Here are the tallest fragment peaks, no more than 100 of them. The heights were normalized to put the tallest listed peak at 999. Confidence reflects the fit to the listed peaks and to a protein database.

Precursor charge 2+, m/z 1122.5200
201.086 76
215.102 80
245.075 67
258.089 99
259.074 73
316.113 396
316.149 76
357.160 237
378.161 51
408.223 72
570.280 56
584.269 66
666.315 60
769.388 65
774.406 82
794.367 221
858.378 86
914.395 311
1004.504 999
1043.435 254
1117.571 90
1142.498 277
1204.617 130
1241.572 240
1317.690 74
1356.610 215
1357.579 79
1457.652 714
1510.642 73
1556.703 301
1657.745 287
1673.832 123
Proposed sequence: AEDLSATVTDVVEGQEYS[+27.9949]FR
Confidence: more likely than not, 80%
Marked peaks: b2 201.09, internal DV 215.10, internal ED 245.08, b3 316.11, internal DLS 316.15, y7 914.40, y8 1043.44, y9 1142.50, y10 1241.57, y11 1356.61, y12 1457.65, y13 1556.70, y14 1657.75

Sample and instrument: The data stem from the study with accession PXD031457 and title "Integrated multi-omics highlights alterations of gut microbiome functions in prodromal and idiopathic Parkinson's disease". The sample: organism: human gut metagenome; material: feces. Digest: trypsin. Mass spectrometer used: Q Exactive HF.